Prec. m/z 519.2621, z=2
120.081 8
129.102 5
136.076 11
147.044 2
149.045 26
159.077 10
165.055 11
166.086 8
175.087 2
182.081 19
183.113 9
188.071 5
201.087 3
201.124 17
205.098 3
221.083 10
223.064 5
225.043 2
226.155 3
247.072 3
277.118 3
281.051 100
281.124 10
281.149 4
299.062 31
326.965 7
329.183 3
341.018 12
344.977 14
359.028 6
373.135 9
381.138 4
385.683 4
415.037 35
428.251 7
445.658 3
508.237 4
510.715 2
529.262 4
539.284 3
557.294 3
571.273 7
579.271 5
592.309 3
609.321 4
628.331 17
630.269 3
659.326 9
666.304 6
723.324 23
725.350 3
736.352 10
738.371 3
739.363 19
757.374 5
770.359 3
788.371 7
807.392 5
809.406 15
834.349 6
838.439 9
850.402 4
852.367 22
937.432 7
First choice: EVAEKAEVY [near certain]
Modified residues: none; Elemental formula: C46H72N10O17; Bonds covered: 7 of 8; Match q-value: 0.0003; Precursor neutral mass: 1036.510 Da; Stretches of unproven order: E1-V2
Annotated peaks: 182.081 -> y1, 739.363 -> b7-H2O, 201.124 -> a2, 628.331 -> b6, 809.406 -> y7, 136.076 -> imm(Y), 838.439 -> b8-H2O, 428.251 -> internal VAEK, 757.374 -> b7, 609.321 -> y5, 281.149 -> y2, 539.284 -> b5-H2O, 738.371 -> y6, 557.294 -> b5, 329.183 -> internal AEK
Apparently also in the isolation window: GEEGSARM[+15.9949]W (2+), giving 205.098 -> y1, 373.135 -> b4, 508.237 -> y3, 579.271 -> y4, 666.304 -> y5, 723.324 -> y6, 852.367 -> y7

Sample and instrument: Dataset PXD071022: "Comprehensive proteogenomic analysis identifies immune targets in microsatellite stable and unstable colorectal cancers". The biological source of the sample is Homo sapiens. Conditions of this sample: material: primary tumor tissue (large intestine); clinical group: colorectal adenocarcinoma; extract: HLA class I peptides (W6/32 immunoprecipitation). No protease was added before measurement. These spectra were measured on Orbitrap Ascend.